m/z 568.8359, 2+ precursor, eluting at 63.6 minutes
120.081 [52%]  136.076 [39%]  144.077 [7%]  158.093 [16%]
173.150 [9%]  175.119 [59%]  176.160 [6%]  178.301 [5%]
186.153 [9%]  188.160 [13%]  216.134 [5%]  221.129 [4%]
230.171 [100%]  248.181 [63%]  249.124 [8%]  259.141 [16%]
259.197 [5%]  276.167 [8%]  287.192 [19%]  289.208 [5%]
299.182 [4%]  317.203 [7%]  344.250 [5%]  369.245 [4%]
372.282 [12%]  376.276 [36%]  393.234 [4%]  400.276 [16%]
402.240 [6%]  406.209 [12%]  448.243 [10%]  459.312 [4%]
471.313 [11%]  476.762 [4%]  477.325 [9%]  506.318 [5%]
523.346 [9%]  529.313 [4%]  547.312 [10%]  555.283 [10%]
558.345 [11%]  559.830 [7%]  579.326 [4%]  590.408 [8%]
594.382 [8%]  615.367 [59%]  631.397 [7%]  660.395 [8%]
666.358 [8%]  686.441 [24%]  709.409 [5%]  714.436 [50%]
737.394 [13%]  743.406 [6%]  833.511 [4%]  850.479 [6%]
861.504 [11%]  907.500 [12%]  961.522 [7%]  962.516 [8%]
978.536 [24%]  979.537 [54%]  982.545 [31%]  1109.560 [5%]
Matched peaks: 120.081 (F immonium), 158.093 (y1-NH3), 175.119 (y1), 230.171 (tag ion), 259.141 (y2-NH3), 259.197 (a1), 276.167 (y2), 287.192 (b1), 372.282 (a2), 400.276 (b2), 406.209 (y3-NH3), 471.313 (b3), 558.345 (b4), 559.830 (parent-H2O++), 579.326 (y5), 615.367 (b5), 666.358 (y6), 686.441 (a6), 714.436 (b6), 737.394 (y7), 833.511 (a7), 850.479 (y8), 861.504 (b7)
Assignment: [TMT6plex]-GLASGVFTR
Confidence: 99%
Chemical formula: C48[13C]4H86N13[15N]O14 | Bonds covered: 8 of 8 | Specificity: one end was not made by the enzyme | Order taken from the database: none

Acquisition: Origin (species): Mus musculus. Experimental condition: material: spinal cord, Triton X-100 insoluble fraction; extract: 0.5% Triton X-100 insoluble fraction. The enzyme used for digestion was trypsin. The experiment used Orbitrap Fusion Lumos as its mass spectrometer.